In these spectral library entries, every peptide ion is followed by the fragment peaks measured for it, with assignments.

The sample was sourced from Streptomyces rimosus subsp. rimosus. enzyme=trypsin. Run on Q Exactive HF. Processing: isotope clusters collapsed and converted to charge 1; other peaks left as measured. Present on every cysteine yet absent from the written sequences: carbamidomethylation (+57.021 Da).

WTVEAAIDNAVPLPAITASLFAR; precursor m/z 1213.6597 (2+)
(175.120, 2%) <y1>
(201.124, 1%) <int(TV)>
(229.119, 1%) <int(VE)>
(239.115, 1%)
(270.125, 2%) <b2-H2O>
(288.135, 2%) <b2>
(300.156, 2%) <int(VEA)>
(330.167, 1%) <int(TVE)>
(369.192, 3%) <b3-H2O>
(371.193, 2%) <int(VEAA)>
(383.192, 1%)
(401.205, 2%) <int(TVEA)>
(454.231, 4%)
(468.211, 1%)
(472.244, 3%)
(485.233, 1%)
(498.229, 1%)
(511.257, 1%)
(516.247, 2%) <b4>
(542.258, 1%)
(556.271, 2%)
(567.318, 1%)
(569.272, 3%) <b5-H2O>
(585.328, 1%)
(587.283, 2%) <b5>
(593.345, 1%) <y5>
(613.296, 2%)
(630.326, 1%) <a6>
(640.308, 4%) <b6-H2O>
(655.344, 1%)
(658.321, 4%) <b6>
(664.385, 1%) <y6>
(668.295, 1%)
(685.318, 2%)
(712.360, 1%)
(726.381, 1%)
(753.395, 2%) <b7-H2O>
(765.431, 3%) <y7>
(767.356, 1%)
(771.406, 2%) <b7>
(784.386, 2%)
(798.477, 1%)
(878.517, 1%) <y8>
(886.432, 1%) <b8>
(983.453, 1%) <b9-NH3>
(1046.603, 14%) <y10>
(1053.484, 3%)
(1071.512, 5%) <b10>
(1159.694, 1%) <y11>
(1170.578, 1%) <b11>
(1239.727, 2%)
(1256.740, 100%) <y12>
(1355.810, 19%) <y13>
(1426.846, 9%) <y14>
(1540.891, 12%) <y15>
(1655.915, 23%) <y16>
(1769.001, 12%) <y17>
(1840.037, 9%) <y18>
(1911.079, 5%) <y19>
Posterior probability: 99%

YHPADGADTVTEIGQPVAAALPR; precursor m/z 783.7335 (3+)
(169.134, 11%) <int(PV-CO)>
(175.119, 9%) <y1>
(183.113, 3%) <int(TV-H2O)>
(183.150, 5%) <int(LP-CO)>
(185.165, 3%)
(186.088, 5%) <int(GQ)>
(197.129, 10%) <int(PV)>
(201.124, 2%) <int(TV)>
(211.144, 8%) <int(LP)>
(213.088, 3%) <int(TE-H2O)>
(215.140, 2%)
(216.098, 4%)
(231.098, 8%) <int(TE)>
(251.150, 2%)
(253.094, 2%)
(255.146, 3%) <y2-NH3>
(268.166, 3%) <int(PVA)>
(272.172, 12%) <y2>
(284.100, 2%)
(299.172, 3%) <int(IGQ)>
(301.130, 16%) <b2>
(301.184, 3%)
(324.167, 7%)
(385.256, 3%) <y3>
(414.247, 3%)
(428.289, 7%)
(456.294, 5%) <y4>
(515.296, 4%)
(527.212, 4%) <int(PADGAD)>
(527.333, 8%) <y5>
(584.253, 3%) <b5>
(598.368, 19%) <y6>
(628.380, 4%)
(632.326, 2%)
(643.355, 6%)
(670.392, 3%)
(677.390, 2%)
(697.444, 10%) <y7>
(712.297, 2%)
(722.346, 4%)
(733.369, 5%)
(756.433, 4%)
(794.490, 100%) <y8>
(810.362, 3%)
(827.331, 6%) <b8>
(828.345, 3%)
(832.437, 5%)
(890.418, 3%)
(898.488, 3%)
(904.539, 3%)
(905.523, 2%) <y9-NH3>
(910.363, 7%)
(910.372, 4%) <b9-H2O>
(922.550, 12%) <y9>
(928.382, 19%) <b9>
(944.468, 4%)
(962.546, 7%) <y10-NH3>
(979.571, 49%) <y10>
(995.500, 5%)
(997.579, 3%)
(1003.503, 4%)
(1009.438, 6%) <b10-H2O>
(1013.503, 3%)
(1027.448, 13%) <b10>
(1043.540, 3%)
(1064.538, 3%)
(1067.513, 2%)
(1092.480, 4%)
(1092.661, 9%) <y11>
(1096.543, 8%)
(1110.485, 22%) <b11-H2O>
(1128.523, 7%)
(1131.569, 7%)
(1158.498, 3%)
(1179.585, 4%)
(1192.598, 7%)
(1221.697, 5%) <y12>
(1239.528, 5%) <b12-H2O>
(1239.538, 6%)
(1243.585, 2%)
(1244.647, 8%)
(1255.592, 5%)
(1257.546, 27%) <b12>
(1261.605, 3%)
(1291.676, 4%)
(1322.745, 6%) <y13>
(1356.663, 3%)
(1370.625, 4%) <b13>
(1381.719, 7%)
(1388.723, 7%)
(1427.646, 3%) <b14>
(1452.715, 17%)
(1486.745, 3%)
(1501.804, 9%)
(1548.804, 5%)
(1555.717, 3%) <b15>
(1556.708, 3%) <b15 13C>
(1921.026, 3%)
(2021.126, 4%)
(2091.109, 3%)
Posterior probability: 99%

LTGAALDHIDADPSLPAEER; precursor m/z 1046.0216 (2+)
(175.114, 5%)
(191.087, 1%)
(223.150, 1%)
(251.145, 1%)
(253.088, 1%)
(254.145, 1%)
(272.154, 1%)
(301.146, 4%)
(304.162, 7%) <y2>
(315.203, 2%) <a4>
(343.199, 2%) <b4>
(366.178, 3%) <int(LDH)>
(368.158, 1%)
(369.209, 1%)
(386.241, 2%) <a5>
(396.225, 2%) <b5-H2O>
(414.235, 5%) <b5>
(437.215, 1%) <int(ALDH)>
(482.298, 1%)
(499.325, 1%) <a6>
(527.321, 1%) <b6>
(529.262, 2%)
(552.243, 4%)
(565.265, 1%)
(584.269, 3%) <y5-NH3>
(601.295, 21%) <y5>
(642.346, 3%) <b7>
(666.322, 1%)
(667.263, 3%)
(678.355, 2%)
(714.380, 2%) <y6>
(751.412, 5%) <a8>
(761.397, 1%) <b8-H2O>
(779.407, 15%) <b8>
(801.413, 1%) <y7>
(851.394, 2%)
(864.501, 4%) <a9>
(874.485, 1%) <b9-H2O>
(880.456, 1%) <y8-H2O>
(881.441, 1%) <y8-NH3>
(882.462, 1%)
(892.490, 11%) <b9>
(898.465, 100%) <y8>
(979.453, 3%)
(1007.520, 7%) <b10>
(1013.495, 6%) <y9>
(1028.494, 2%)
(1078.558, 4%) <b11>
(1080.491, 1%)
(1084.530, 11%) <y10>
(1175.577, 4%) <b12-H2O>
(1193.584, 34%) <b12>
(1199.558, 26%) <y11>
(1312.642, 14%) <y12>
(1333.644, 2%)
(1359.660, 1%) <b14-H2O>
(1414.764, 2%)
(1449.701, 20%) <y13>
(1462.741, 1%)
(1472.752, 2%) <b15-H2O>
(1490.750, 5%) <b15>
(1564.729, 14%) <y14>
(1648.850, 1%)
(1677.811, 6%) <y15>
(1748.853, 5%) <y16>
(1819.891, 2%) <y17>
(1876.907, 6%) <y18>
(1977.967, 5%) <y19>
(2073.031, 11%)
(2091.043, 92%) <precursor>
Posterior probability: 99%

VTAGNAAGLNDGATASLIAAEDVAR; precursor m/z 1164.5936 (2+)
(173.092, 2%) <int(TA)>
(173.128, 2%) <a2>
(175.120, 11%) <y1>
(183.114, 3%) <b2-H2O>
(201.124, 3%) <b2>
(243.110, 9%) <int(AGN)>
(246.157, 6%) <y2>
(253.119, 3%)
(254.151, 3%) <b3-H2O>
(269.126, 2%)
(285.152, 2%)
(297.120, 3%)
(314.147, 9%) <int(AGNA)>
(329.182, 2%) <b4>
(340.162, 3%)
(344.158, 4%) <int(TAGN)>
(345.226, 18%) <y3>
(354.141, 2%)
(368.157, 2%)
(370.171, 2%)
(380.156, 3%)
(385.181, 2%)
(397.184, 5%)
(398.162, 4%)
(415.192, 7%)
(426.198, 7%) <b5-NH3>
(443.227, 5%) <b5>
(451.186, 4%)
(460.254, 14%) <y4>
(468.220, 4%)
(469.245, 3%)
(479.226, 4%)
(486.221, 3%)
(496.255, 6%) <b6-H2O>
(497.238, 12%) <b6-NH3>
(508.216, 3%)
(514.266, 12%) <b6>
(526.224, 3%)
(538.266, 3%)
(540.279, 6%)
(550.267, 4%)
(567.292, 5%) <b7-H2O>
(568.274, 9%) <b7-NH3>
(585.302, 6%) <b7>
(589.297, 13%) <y5>
(597.305, 2%)
(607.284, 2%)
(621.305, 4%)
(624.310, 3%) <b8-H2O>
(625.298, 6%) <b8-NH3>
(638.331, 2%)
(639.315, 4%)
(642.325, 3%) <b8>
(656.343, 2%)
(660.333, 21%) <y6>
(710.388, 3%)
(720.370, 2%)
(727.413, 2%) <a9>
(731.370, 54%) <y7>
(737.401, 3%) <b9-H2O>
(738.388, 4%) <b9-NH3>
(753.358, 2%)
(755.407, 5%) <b9>
(844.455, 24%) <y8>
(852.430, 2%) <b10-NH3>
(853.482, 5%)
(957.541, 14%) <y9>
(966.461, 2%) <b11-H2O>
(984.479, 2%) <b11>
(1044.573, 34%) <y10>
(1077.495, 2%)
(1115.610, 29%) <y11>
(1147.566, 2%)
(1216.658, 44%) <y12>
(1264.726, 2%)
(1287.696, 13%) <y13>
(1326.699, 3%) <y14-H2O>
(1344.716, 63%) <y14>
(1441.737, 3%) <y15-H2O>
(1454.775, 6%)
(1459.743, 41%) <y15>
(1476.808, 6%)
(1504.702, 5%)
(1555.781, 2%) <y16-H2O>
(1556.760, 6%) <y16-NH3>
(1573.787, 92%) <y16>
(1584.760, 2%)
(1686.869, 23%) <y17>
(1725.895, 4%) <y18-H2O>
(1726.873, 6%) <y18-NH3>
(1727.854, 2%)
(1743.892, 100%) <y18>
(1796.902, 7%)
(1814.930, 61%) <y19>
(1885.969, 17%) <y20>
(2000.017, 2%) <y21>
(2038.992, 3%)
(2057.031, 2%) <y22>
(2310.150, 5%)
(2327.200, 48%)
Posterior probability: 99%